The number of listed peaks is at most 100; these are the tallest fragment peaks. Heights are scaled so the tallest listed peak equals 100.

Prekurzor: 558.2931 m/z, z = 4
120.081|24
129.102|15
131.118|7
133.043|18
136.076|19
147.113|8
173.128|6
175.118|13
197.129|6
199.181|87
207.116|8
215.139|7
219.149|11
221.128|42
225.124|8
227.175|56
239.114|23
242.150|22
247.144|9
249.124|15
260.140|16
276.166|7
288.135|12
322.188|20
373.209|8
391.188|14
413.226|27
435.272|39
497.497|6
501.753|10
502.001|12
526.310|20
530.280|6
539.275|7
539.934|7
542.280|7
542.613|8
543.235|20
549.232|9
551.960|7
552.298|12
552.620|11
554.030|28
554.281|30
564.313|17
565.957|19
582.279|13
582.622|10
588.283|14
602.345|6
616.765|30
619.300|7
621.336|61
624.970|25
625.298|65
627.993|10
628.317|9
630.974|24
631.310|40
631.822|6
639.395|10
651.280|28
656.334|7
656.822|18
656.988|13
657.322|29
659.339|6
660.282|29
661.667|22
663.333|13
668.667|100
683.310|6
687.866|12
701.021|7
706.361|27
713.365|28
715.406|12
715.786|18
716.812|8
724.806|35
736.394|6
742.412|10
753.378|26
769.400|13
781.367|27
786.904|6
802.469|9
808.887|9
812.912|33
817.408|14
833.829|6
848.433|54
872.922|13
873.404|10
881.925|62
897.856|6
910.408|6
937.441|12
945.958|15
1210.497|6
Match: ILLQEQGMEKEEYLIHTR
How sure: high, 99%
Mods: none
Chemical formula: C98H160N26O31S
Mass error: -1.4 ppm
Measured neutral mass: 2229.143 Da
Residues whose order the peaks leave open: G7-M8, E9-E12
Marked peaks: 136.076 [imm Y], 175.118 [y1], 199.181 [a2], 207.116 [y3(2+)], 227.175 [b2], 276.166 [y2], 413.226 [y3], 501.753 [y16(4+)], 502.001 [y16(4+)+i], 526.310 [y4], 554.030 [precursor-NH3(4+)], 554.281 [precursor-NH3(4+)+i], 588.283 [y14(3+)], 630.974 [y15(3+)], 631.310 [y15(3+)+i], 639.395 [y5], 659.339 [y10(2+)], 668.667 [y16(3+)], 706.361 [y17(3+)], 753.378 [y12(2+)], 802.469 [y6], 808.887 [y13-NH3(2+)], 817.408 [y13(2+)], 872.922 [y14-H2O(2+)], 873.404 [y14-NH3(2+)], 881.925 [y14(2+)], 937.441 [y15-NH3(2+)], 945.958 [y15(2+)]

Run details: The sample: run type: standard. MS2 fragmentation method: HCD. Material: synthetic peptides.